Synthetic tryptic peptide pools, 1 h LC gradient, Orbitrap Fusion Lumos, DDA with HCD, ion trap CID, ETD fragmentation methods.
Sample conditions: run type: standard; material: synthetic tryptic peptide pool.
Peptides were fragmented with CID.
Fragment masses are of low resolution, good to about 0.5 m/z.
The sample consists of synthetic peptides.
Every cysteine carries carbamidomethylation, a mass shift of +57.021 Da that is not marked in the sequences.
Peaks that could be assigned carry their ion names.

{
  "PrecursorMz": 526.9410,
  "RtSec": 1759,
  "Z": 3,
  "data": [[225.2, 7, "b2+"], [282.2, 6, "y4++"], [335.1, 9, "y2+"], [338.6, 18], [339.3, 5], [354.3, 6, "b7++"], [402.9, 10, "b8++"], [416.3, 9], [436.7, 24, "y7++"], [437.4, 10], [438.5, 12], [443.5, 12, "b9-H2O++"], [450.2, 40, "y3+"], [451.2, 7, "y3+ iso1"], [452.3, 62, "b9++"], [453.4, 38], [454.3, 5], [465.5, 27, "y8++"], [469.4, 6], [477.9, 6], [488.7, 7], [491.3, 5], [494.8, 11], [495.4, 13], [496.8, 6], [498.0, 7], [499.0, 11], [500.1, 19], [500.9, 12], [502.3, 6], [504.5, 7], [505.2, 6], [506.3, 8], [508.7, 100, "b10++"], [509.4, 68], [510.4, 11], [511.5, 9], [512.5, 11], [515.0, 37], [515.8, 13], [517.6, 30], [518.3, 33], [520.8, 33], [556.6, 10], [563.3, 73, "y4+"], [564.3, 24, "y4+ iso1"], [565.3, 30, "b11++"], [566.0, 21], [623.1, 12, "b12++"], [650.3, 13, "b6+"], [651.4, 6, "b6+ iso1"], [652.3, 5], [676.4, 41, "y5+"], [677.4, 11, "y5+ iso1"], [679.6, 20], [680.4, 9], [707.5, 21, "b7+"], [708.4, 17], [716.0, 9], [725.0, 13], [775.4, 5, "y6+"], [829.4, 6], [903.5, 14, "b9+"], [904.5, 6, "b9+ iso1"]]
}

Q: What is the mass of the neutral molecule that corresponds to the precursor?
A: The expression (m/z − 1.00728) × 3 evaluates to 1577.801 Da.

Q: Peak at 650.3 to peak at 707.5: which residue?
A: Here the gap is 57.2, a match for glycine (G) with its residue mass of 57.0.

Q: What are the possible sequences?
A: SHLPSQGPVIIDCR (near certain)

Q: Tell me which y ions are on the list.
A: y2, y3, y4, y5, y6, y7 and y8.